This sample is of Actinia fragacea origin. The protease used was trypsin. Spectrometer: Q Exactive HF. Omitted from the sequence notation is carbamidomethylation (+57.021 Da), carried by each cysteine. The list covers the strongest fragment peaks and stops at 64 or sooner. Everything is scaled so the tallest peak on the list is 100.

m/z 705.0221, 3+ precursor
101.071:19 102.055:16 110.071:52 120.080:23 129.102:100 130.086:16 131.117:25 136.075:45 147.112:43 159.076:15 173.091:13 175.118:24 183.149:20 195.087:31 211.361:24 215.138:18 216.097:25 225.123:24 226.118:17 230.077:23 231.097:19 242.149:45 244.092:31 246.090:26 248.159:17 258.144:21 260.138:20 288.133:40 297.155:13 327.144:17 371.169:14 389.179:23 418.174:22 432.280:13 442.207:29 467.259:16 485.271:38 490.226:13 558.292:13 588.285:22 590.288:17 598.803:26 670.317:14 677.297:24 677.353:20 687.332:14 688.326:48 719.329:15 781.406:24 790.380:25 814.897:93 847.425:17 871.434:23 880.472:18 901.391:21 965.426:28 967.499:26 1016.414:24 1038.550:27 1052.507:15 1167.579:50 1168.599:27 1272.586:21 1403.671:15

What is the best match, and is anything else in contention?
NEKLPQAQEEVKEWEQK
Certainty: 99%
Lower-ranked matches: n/a

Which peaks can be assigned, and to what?
147.112 = y1+ +K, 590.288 = y4+ +WEQ, 719.329 = y5+ +E, 847.425 = y6+ +K, 1403.671 = y11+, 814.897 = y13++ +PQ, 871.434 = y14++ +L, 244.092 = b2+ +NE, 485.271 = b4+ +KL, 781.406 = b7+ +PQA, 1167.579 = b10+ +QEE, 129.102 = y1-H2O+, 130.086 = y1-NH3+, 258.144 = y2-NH3+, 467.259 = b4-H2O+, 216.097 = a2+, 297.155 = internal PQA, 101.071 = imm(Q), 102.055 = imm(E)

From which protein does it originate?
Sorting nexin-2 (LOC116297462, A0A6P8IA27, Actinia tenebrosa), residues 414 to 430.

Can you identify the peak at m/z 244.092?
m/z 244.092 is b2+: the first 2 residues (NE), charge 1+.

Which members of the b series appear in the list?
b2, b4, b7 and b10.

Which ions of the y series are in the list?
y1, y4, y5, y6, y11, y13 and y14.